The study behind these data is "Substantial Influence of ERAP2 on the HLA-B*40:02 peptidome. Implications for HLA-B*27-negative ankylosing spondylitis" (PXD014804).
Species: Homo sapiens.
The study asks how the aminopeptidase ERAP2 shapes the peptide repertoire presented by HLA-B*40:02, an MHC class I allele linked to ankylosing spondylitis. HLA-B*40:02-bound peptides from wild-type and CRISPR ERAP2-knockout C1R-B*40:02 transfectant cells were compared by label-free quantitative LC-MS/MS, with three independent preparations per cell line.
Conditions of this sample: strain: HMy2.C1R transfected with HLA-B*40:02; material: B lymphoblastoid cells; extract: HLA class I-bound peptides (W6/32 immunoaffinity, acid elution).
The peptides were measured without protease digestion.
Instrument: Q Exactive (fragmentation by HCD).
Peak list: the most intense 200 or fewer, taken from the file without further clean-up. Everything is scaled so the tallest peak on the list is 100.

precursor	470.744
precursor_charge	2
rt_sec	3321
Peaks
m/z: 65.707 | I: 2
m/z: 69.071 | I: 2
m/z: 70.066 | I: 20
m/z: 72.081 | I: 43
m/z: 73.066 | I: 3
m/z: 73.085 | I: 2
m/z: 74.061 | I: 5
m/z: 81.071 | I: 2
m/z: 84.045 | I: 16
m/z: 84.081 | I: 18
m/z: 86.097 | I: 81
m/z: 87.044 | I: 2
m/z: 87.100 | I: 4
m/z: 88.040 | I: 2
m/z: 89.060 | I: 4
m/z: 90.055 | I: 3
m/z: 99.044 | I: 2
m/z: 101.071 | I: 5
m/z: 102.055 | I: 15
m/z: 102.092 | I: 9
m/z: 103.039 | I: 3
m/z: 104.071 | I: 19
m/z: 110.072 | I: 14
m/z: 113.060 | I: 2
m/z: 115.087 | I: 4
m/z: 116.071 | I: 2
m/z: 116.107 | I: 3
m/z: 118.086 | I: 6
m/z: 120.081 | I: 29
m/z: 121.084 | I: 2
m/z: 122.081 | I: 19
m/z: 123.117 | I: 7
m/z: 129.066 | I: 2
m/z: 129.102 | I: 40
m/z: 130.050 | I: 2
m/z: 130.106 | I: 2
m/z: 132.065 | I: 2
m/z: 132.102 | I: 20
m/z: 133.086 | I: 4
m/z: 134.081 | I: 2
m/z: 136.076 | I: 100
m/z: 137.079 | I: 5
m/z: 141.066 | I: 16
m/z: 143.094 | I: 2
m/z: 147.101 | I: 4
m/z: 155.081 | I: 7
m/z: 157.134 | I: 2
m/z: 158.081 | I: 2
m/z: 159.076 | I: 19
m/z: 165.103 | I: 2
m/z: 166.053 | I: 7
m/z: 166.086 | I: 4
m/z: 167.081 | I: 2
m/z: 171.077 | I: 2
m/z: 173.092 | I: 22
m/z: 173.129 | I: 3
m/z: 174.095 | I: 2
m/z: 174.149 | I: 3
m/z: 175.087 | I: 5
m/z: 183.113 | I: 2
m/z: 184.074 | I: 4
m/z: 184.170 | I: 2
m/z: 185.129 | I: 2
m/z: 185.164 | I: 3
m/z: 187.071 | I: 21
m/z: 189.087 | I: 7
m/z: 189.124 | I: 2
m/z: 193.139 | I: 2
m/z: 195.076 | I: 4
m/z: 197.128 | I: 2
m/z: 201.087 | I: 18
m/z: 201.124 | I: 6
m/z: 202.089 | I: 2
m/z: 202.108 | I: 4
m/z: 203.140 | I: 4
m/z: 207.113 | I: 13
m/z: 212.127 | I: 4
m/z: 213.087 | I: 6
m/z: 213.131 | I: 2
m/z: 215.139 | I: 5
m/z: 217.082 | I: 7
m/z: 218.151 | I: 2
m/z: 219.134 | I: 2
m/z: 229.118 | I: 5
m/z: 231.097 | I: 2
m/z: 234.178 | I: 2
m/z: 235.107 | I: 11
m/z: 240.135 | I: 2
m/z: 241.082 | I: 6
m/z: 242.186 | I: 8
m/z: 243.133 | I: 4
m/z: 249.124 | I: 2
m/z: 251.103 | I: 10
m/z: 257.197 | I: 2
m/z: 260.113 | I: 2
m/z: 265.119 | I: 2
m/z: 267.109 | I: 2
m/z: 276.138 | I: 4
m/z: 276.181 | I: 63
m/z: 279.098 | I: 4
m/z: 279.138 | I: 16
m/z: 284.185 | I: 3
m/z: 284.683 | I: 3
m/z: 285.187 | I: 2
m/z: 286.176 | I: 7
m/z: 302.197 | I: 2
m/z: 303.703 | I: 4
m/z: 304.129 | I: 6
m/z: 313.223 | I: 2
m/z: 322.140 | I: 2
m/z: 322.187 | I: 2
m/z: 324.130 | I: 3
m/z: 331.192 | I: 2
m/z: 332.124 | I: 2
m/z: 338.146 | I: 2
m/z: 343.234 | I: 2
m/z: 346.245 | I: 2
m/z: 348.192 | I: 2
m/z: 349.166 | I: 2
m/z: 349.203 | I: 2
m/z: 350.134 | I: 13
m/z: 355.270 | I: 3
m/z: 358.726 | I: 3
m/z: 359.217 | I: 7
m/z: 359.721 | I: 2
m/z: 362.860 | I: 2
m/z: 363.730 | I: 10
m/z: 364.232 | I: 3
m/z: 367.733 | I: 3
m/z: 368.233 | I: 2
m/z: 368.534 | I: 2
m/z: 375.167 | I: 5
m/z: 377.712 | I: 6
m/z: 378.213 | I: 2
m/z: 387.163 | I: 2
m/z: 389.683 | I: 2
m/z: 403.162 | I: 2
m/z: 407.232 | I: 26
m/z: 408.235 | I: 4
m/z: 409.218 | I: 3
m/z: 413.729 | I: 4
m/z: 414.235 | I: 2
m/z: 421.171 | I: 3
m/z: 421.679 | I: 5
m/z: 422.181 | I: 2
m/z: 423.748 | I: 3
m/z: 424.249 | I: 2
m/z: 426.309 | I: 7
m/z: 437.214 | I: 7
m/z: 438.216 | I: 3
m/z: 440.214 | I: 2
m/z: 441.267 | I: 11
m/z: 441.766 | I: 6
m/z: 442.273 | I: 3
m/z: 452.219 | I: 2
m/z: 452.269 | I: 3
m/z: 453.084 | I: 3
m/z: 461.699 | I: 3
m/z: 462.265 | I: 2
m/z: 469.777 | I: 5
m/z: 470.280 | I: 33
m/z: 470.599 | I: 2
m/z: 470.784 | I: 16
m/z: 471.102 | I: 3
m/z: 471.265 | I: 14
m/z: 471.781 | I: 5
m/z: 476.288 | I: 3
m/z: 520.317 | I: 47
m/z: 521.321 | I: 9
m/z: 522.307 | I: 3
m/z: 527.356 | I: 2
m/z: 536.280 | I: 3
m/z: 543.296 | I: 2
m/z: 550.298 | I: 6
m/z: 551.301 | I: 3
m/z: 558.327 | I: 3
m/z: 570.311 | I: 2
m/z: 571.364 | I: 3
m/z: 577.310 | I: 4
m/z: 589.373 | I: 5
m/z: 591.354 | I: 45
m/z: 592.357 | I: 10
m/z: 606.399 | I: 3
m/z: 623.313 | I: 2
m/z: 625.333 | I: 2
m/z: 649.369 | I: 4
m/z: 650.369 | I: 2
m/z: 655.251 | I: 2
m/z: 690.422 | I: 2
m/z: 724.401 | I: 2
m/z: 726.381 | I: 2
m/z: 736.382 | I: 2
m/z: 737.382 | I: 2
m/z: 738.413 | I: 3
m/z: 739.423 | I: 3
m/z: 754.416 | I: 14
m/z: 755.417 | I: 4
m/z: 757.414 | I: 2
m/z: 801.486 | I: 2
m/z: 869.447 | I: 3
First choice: ADYAIKIM[+15.9949], probability 99%
PTMs: oxidation on M8 | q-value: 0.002 | From protein: Splicing factor 3B subunit 4 (SF3B4, Q15427) | Observed mass: 939.473 Da | Stretches of unproven order: none
Annotated peaks: 84.081 is imm K-NH3 | 86.097 is imm L/I | 87.100 is imm L/I+i | 88.040 is imm D | 102.055 is y1-CH4SO | 136.076 is imm Y | 137.079 is imm Y+i | 159.076 is a2 | 166.053 is y1 | 187.071 is b2 | 215.139 is y2-CH4SO | 279.138 is y2 | 313.223 is AIK internal | 322.140 is a3 | 332.124 is b3-H2O | 343.234 is y3-CH4SO | 348.192 is YAI internal | 350.134 is b3 | 355.270 is IKI internal | 377.712 is y6^2 | 378.213 is y6^2+i | 403.162 is b4-H2O | 407.232 is y3 | 408.235 is y3+i | 421.171 is b4 | 426.309 is AIKI internal | 476.288 is YAIK internal | 520.317 is y4 | 521.321 is y4+i | 527.356 is y5-CH4SO | 591.354 is y5 | 592.357 is y5+i | 690.422 is y6-CH4SO | 754.416 is y6 | 755.417 is y6+i | 869.447 is y7